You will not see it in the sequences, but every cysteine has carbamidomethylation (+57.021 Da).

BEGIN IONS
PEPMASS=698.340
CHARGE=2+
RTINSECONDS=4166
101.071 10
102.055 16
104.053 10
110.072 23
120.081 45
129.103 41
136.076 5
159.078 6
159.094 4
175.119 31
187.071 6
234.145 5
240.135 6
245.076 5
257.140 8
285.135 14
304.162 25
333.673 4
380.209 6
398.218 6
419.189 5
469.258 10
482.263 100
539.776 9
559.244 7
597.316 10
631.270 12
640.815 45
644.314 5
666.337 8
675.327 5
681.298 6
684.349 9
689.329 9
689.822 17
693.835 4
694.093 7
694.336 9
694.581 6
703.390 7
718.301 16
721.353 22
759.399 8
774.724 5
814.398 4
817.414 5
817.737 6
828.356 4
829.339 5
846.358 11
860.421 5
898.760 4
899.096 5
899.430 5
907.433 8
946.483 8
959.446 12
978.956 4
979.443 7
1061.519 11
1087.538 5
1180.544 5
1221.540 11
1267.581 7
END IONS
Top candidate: KSSWWPFGGESK, 0.90
PTMs: none; Intensity explained: 26%; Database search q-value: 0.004; Stretches of unproven order: S3-W4, P6-E10, S11-K12
Fragment assignments: {"y2": 234.145, "y7": 721.353, "y8": 907.433, "y10": 1180.544, "y11": 1267.581, "b5": 675.327, "y1-H2O": 129.103, "b8-NH3": 959.446, "parent-H2O++": 689.329, "parent-NH3++": 689.822, "imm(E)": 102.055, "imm(F)": 120.081, "imm(W)": 159.094}

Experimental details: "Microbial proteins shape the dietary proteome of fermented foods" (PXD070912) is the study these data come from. Sample details: material: tempeh; extract: SDS lysate, S-Trap tryptic peptides. Protease: trypsin. Tandem mass spectra were obtained on Orbitrap Exploris 480 by means of HCD fragmentation.